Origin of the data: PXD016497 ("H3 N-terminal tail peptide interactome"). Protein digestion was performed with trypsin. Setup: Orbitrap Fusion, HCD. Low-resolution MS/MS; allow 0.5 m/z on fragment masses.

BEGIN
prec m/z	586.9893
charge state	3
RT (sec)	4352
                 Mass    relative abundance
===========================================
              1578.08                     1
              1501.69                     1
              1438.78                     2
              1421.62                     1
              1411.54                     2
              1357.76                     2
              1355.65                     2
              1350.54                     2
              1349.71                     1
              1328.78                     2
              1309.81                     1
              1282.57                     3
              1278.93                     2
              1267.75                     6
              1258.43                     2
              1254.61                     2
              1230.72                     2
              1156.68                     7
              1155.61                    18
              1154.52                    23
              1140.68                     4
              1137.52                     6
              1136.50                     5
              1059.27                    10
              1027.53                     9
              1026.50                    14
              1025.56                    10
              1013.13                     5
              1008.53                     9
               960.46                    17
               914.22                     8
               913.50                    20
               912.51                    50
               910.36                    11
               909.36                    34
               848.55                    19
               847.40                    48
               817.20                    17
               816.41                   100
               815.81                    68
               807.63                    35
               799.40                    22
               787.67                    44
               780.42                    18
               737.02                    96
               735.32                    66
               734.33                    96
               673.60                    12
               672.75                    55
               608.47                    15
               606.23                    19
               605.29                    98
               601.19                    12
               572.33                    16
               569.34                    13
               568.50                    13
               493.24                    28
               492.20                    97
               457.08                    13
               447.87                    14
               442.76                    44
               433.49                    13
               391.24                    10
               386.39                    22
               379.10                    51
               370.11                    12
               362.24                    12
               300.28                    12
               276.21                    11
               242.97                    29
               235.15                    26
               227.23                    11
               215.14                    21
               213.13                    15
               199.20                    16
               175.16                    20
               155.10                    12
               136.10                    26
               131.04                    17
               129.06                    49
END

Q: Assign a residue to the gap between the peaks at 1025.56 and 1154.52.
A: For a gap of 128.96, the match is glutamate (E), with residue mass 129.04.

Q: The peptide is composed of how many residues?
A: Peptide length = 16 residues.

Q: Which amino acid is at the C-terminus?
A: R, that is, arginine.

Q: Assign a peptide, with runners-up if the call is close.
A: GAGTQERVLIEILCTR
P(correct): 99%

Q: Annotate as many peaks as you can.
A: y14++ (816.41), y5 (605.29), y4 (492.20), y6 (734.33), y12++ (737.02), y11++ (672.75), y3 (379.10), b9 (912.51), b2 (129.06), y7 (847.40), y13++ (787.67), y4 isotope (493.24), b11 (1154.52), b8 (799.40), b9 isotope (913.50), y1 (175.16), y7 isotope (848.55), y5 isotope (606.23), b11 isotope (1155.61), y8 (960.46), y10++ (608.47), b9-H2O++ (447.87), b9++ (457.08), y2 (276.21), b8-H2O++ (391.24), b10 (1025.56), b10-NH3 (1008.53), b11-NH3 (1137.52), b12 (1267.75), b11-H2O (1136.50)

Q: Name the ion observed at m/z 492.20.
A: m/z 492.20 is identified as y4, representing the last 4 residues (LCTR), charge 1+.

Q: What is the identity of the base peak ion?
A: Identity of m/z 816.41: y14++ - the last 14 residues (GTQERVLIEILCTR), charge 2+.

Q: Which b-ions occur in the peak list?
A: b2, b8, b9, b10, b11 and b12.

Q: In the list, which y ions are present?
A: y1, y2, y3, y4, y5, y6, y7, y8, y10, y11, y12, y13 and y14.